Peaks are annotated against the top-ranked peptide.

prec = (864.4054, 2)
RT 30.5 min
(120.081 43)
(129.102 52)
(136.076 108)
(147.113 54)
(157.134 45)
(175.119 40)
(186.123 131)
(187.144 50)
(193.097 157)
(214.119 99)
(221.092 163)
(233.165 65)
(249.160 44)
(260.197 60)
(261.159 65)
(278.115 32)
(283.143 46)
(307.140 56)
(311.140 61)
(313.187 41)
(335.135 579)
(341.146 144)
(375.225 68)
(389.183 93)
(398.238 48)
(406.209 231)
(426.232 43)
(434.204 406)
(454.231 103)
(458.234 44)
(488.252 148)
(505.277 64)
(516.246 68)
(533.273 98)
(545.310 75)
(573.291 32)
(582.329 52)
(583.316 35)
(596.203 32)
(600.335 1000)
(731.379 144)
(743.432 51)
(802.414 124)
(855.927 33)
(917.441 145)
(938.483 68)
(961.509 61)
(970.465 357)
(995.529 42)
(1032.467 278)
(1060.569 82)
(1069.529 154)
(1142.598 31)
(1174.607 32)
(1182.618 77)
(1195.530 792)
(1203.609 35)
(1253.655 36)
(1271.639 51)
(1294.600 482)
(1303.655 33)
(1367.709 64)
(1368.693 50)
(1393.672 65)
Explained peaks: 129.102 [y1-18], 136.076 [Imm-Y], 147.113 [y1], 186.123 [internal-NV-28], 193.097 [a2], 214.119 [internal-NV], 221.092 [b2], 260.197 [y2], 278.115 [internal-YN], 307.140 [a3], 313.187 [internal-NVV], 335.135 [b3], 341.146 [internal-PQD], 375.225 [y3], 406.209 [a4], 434.204 [b4], 454.231 [internal-PQDL], 505.277 [a5], 516.246 [b5-17], 533.273 [b5], 582.329 [y5-18], 600.335 [y5], 731.379 [y6], 802.414 [y7], 917.441 [y8], 1032.467 [y9], 1195.530 [y10], 1294.600 [y11], 1393.672 [y12]
Call: GYNVVYDDAMPQDLK (high, 99%)
Mods: none; Precursor mass error: +5.2 ppm; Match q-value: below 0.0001; Protein: Secreted protein (Celly_2131, F0REX7); Residues: 46-60; Protein's organism: Cellulophaga lytica
Likely interfering peptide: FLVNAIVPYHFHNR (2+, m/z 863.97): 175.119 [y1], 261.159 [b2], 545.310 [b5], 573.291 [y4], 970.465 [y7], 1069.529 [y8], 1182.618 [y9], 1253.655 [y10]

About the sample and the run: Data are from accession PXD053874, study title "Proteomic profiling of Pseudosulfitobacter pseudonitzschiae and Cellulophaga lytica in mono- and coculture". Species in the dataset: Cellulophaga lytica and Pseudosulfitobacter pseudonitzschiae. Conditions of this sample: material: cells from agar colonies; medium: RMAR agar (1.2% agar). For digestion, trypsin was used. Precursors were fragmented using HCD; instrument: Orbitrap Exploris 480.